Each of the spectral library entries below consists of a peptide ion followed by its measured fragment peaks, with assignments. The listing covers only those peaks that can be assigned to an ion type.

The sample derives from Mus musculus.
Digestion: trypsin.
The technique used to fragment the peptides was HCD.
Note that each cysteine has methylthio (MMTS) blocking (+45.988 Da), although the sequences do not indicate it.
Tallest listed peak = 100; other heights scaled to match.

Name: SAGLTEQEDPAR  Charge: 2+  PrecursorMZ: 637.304
159.076; 15% "b2"
175.119; 20% "y1"
216.098; 46% "b3"
246.156; 8% "y2"
254.149; 3% "int GLT-18"
272.159; 5% "int GLT"
343.209; 59% "y3"
412.219; 6% "b5-18"
430.229; 5% "b5"
458.236; 10% "y4"
549.265; 8% "y10-18(2+)"
587.279; 18% "y5"
628.295; 14% "precursor-18(2+)"
698.312; 3% "y6-17"
715.336; 31% "y6"
826.365; 7% "y7-18"
844.377; 39% "y7"
945.427; 100% "y8"
1058.506; 7% "y9"
1115.534; 19% "y10"
ID confidence: 99%

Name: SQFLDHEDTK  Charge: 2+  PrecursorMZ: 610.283
86.097; 6% "immonium L/I"
101.108; 3% "immonium K"
110.072; 8% "immonium H"
120.081; 8% "immonium F"
129.102; 29% "y1-18"
130.086; 10% "y1-17"
147.113; 23% "y1"
188.103; 3% "a2"
199.071; 12% "b2-17"
216.098; 100% "b2"
230.150; 11% "y2-18"
248.160; 72% "y2"
346.139; 2% "b3-17"
363.165; 21% "b3"
363.187; 3% "y3"
366.177; 2% "int LDH"
382.135; 10% "int DHE"
429.203; 2% "y7(2+)"
492.230; 9% "y4"
497.164; 12% "int DHED"
502.737; 19% "y8(2+)"
513.246; 2% "int FLDH"
557.762; 3% "y9-18(2+)"
558.257; 8% "y9-17(2+)"
629.288; 32% "y5"
726.305; 2% "y6-18"
728.335; 3% "b6"
744.316; 38% "y6"
839.391; 2% "y7-18"
857.398; 38% "y7"
954.395; 2% "b8-18"
972.407; 33% "b8"
986.461; 6% "y8-18"
1004.468; 61% "y8"
1055.443; 2% "b9-18"
ID confidence: 99%

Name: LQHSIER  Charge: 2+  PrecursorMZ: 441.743
175.119; 13% "y1"
214.155; 2% "a2"
225.098; 5% "int HS"
225.124; 10% "b2-17"
242.150; 13% "b2"
266.125; 1% "int QH"
287.135; 2% "y2-17"
304.162; 4% "y2"
312.167; 16% "y5-18(2+)"
321.172; 71% "y5(2+)"
338.182; 1% "int HSI"
361.199; 3% "b3-18"
376.196; 27% "y6-18(2+)"
376.688; 24% "y6-17(2+)"
379.209; 7% "b3"
385.201; 5% "y6(2+)"
417.246; 8% "y3"
432.738; 2% "precursor-18(2+)"
449.214; 1% "b4-17"
466.242; 1% "b4"
467.224; 2% "int HSIE"
486.269; 1% "y4-18"
504.278; 53% "y4"
623.328; 5% "y5-18"
624.311; 5% "y5-17"
641.337; 100% "y5"
752.370; 8% "y6-17"
769.396; 8% "y6"
ID confidence: 99%

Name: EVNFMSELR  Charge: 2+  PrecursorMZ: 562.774
84.045; 17% "immonium E-18"
86.097; 80% "immonium L/I"
87.056; 20% "immonium N"
102.055; 26% "a1"
104.053; 14% "immonium M"
120.081; 77% "immonium F"
175.119; 34% "y1"
199.071; 5% "int SE-18"
201.123; 100% "a2"
211.108; 36% "b2-18"
214.118; 4% "int VN"
217.082; 34% "int SE"
229.118; 24% "b2"
234.123; 21% "int NF-28"
262.119; 22% "int NF"
288.203; 34% "y2"
325.151; 46% "b3-18"
343.162; 3% "b3"
417.245; 5% "y3"
472.220; 6% "b4-18"
487.250; 3% "y4-17"
504.278; 75% "y4"
635.319; 91% "y5"
782.387; 49% "y6"
879.404; 6% "y7-17"
896.432; 81% "y7"
ID confidence: 99%

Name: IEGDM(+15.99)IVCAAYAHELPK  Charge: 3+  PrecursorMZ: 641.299
147.113; 10% "y1"
215.139; 86% "a2"
243.134; 46% "b2"
244.166; 43% "y2"
320.091; 48% "int GDM(+15.99)"
357.249; 11% "y3"
429.229; 10% "y7(2+)"
433.175; 20% "int GDM(+15.99)I"
500.268; 8% "y9(2+)"
544.207; 11% "b5-18"
562.219; 14% "b5"
574.766; 21% "y10(2+)"
605.340; 11% "y5-18"
606.325; 25% "y5-17"
623.351; 93% "y5"
624.293; 9% "y11(2+)"
624.800; 12% "y11(2+)+i"
675.301; 9% "b6"
680.842; 9% "y12(2+)"
694.388; 28% "y6"
808.383; 17% "y15-64(2+)"
840.381; 23% "y15(2+)"
840.883; 29% "y15(2+)+i"
857.451; 35% "y7"
895.901; 9% "y16-18(2+)"
904.906; 12% "y16(2+)"
928.489; 30% "y8"
999.526; 31% "y9"
1148.522; 100% "y10"
1247.591; 54% "y11"
1360.676; 12% "y12"
1436.597; 9% "b13"
ID confidence: 99%